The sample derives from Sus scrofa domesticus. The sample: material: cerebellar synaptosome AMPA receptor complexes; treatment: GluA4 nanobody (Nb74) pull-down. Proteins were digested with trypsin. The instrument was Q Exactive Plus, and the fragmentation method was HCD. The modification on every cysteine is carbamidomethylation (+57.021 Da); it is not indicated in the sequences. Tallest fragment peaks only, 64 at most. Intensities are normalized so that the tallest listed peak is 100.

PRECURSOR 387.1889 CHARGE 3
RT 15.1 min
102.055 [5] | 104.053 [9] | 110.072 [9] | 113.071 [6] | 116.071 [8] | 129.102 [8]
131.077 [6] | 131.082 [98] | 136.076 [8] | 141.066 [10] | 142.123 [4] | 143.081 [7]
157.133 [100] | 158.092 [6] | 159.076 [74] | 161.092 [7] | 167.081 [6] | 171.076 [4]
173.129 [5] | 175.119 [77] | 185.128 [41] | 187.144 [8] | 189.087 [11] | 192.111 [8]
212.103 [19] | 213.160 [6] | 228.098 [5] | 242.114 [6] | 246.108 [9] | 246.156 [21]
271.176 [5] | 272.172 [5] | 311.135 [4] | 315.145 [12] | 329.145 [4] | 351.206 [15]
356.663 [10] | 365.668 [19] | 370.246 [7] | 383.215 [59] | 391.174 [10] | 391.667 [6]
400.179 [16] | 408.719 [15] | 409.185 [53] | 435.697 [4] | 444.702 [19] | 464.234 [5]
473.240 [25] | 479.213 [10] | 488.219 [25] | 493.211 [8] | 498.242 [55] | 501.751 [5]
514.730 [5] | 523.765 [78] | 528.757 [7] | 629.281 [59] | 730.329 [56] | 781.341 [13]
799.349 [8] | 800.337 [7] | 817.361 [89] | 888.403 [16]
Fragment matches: 175.119 [y1], 246.156 [y2], 383.215 [y3], 192.111 [y3^2+], 498.242 [y4], 629.281 [y5], 315.145 [y5^2+], 730.329 [y6], 365.668 [y6^2+], 817.361 [y7], 409.185 [y7^2+], 888.403 [y8], 444.702 [y8^2+], 488.219 [y9^2+], 185.128 [b2], 158.092 [y1-NH3], 356.663 [y6-H2O^2+], 799.349 [y7-H2O], 800.337 [y7-NH3], 400.179 [y7-H2O^2+], 435.697 [y8-H2O^2+], 479.213 [y9-H2O^2+], 514.730 [y10-H2O^2+], 157.133 [a2], 131.082 [int(AS-CO)], 141.066 [int(AS-H2O)], 159.076 [int(AS)], 161.092 [int(ST-CO)], 171.076 [int(ST-H2O)], 189.087 [int(ST)], 228.098 [int(SAS-H2O)], 246.108 [int(SAS)], 104.053 [immonium M], 110.072 [immonium H]
Best match: LASASTMDHAR 99%
Mods: none; Chemical formula: C46H78N16O17S; Monoisotopic mass: 1158.5452 Da; Precursor mass error: -0.2 ppm; Share of listed intensity explained: 76%; Bond coverage: 9 of 10; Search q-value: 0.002; Order not shown by the fragments: L1-A2